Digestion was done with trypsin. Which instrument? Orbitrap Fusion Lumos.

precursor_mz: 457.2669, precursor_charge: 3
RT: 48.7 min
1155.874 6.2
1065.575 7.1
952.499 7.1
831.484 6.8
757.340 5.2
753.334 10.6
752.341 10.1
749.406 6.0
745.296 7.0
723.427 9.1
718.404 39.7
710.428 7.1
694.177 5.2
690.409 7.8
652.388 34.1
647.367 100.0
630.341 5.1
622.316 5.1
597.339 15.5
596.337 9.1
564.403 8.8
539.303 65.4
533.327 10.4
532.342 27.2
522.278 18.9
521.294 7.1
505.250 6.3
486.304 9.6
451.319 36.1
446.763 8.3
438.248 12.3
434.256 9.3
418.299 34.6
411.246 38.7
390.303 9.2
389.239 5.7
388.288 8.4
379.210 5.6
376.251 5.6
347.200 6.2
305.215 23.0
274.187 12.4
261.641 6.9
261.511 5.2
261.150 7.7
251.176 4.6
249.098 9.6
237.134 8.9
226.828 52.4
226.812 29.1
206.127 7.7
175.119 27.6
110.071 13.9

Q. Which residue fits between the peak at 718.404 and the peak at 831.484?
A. Gap: 113.080 | Match: leucine or isoleucine (L/I) | Residue mass: 113.084

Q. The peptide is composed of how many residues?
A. Length: 9 residues.

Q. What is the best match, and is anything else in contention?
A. (tmtpro)-INDAIQHVR (prob. 0.99)

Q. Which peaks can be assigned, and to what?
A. 175.119 -> y1; 274.187 -> y2; 411.246 -> y3; 206.127 -> y3^2; 539.303 -> y4; 652.388 -> y5; 723.427 -> y6; 952.499 -> y8; 418.299 -> b1; 532.342 -> b2; 647.367 -> b3; 718.404 -> b4; 831.484 -> b5; 521.294 -> y4-H2O; 522.278 -> y4-NH3; 261.641 -> y4-NH3^2; 630.341 -> b3-NH3; 390.303 -> a1; 690.409 -> a4; 237.134 -> int(HV); 379.210 -> int(IQH); 110.071 -> immonium H; 305.215 -> intact tag

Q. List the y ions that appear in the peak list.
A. y1, y2, y3, y4, y5, y6 and y8.

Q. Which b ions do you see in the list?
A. b1, b2, b3, b4 and b5.

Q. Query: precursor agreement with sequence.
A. By calculation the m/z is 457.2672, which means an error of -0.7 ppm.

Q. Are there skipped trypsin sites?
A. No site was missed.